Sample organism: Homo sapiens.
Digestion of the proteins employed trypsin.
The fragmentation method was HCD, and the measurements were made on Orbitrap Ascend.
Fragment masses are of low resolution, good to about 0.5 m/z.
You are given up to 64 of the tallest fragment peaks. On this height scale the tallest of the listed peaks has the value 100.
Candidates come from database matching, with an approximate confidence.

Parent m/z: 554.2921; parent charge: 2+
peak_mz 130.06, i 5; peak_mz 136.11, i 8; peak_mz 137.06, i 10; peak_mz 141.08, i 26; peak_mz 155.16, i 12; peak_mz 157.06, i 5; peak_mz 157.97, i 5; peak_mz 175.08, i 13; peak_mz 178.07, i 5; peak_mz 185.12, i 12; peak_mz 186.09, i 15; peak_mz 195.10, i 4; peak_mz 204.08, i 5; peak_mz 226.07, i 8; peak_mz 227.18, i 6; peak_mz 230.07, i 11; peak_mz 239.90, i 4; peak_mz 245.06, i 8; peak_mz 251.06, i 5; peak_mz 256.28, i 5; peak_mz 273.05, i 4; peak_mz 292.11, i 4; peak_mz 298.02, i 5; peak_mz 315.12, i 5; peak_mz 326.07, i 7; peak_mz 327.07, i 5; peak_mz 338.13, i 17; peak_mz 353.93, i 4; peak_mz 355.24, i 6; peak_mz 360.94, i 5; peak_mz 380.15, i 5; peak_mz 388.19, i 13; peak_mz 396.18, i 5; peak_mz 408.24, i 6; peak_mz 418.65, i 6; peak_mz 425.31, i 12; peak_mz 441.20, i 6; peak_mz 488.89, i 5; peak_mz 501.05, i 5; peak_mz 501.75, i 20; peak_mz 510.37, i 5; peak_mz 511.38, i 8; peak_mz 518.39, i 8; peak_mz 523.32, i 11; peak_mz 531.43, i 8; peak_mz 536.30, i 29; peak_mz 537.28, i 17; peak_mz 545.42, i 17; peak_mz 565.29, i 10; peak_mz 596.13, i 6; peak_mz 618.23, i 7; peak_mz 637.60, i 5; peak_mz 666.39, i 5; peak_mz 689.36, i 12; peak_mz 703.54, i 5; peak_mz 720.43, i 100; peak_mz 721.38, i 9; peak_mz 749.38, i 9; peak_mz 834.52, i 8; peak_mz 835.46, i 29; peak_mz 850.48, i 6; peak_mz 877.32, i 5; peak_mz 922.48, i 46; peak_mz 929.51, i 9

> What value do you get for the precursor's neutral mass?
1106.570 Da, calculated as (m/z − 1.00728) × 2.

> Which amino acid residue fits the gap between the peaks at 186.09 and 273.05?
For a gap of 86.96, the match is serine (S), with residue mass 87.03.

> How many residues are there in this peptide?
A total of 9 residues.

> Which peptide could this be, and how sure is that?
[Carbamidomethyl]-KSDPVVSYR
Confidence: 0.85

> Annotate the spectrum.
175.08 -> y1, 338.13 -> y2, 425.31 -> y3, 720.43 -> y6, 835.46 -> y7, 922.48 -> y8, 186.09 -> b1, 273.05 -> b2, 388.19 -> b3, 157.06 -> y1-H2O, 408.24 -> y3-NH3, 256.28 -> b2-NH3, 666.39 -> b6-NH3, 545.42 -> prec-H2O++, 136.11 -> immonium Y, 721.38 -> y6 iso1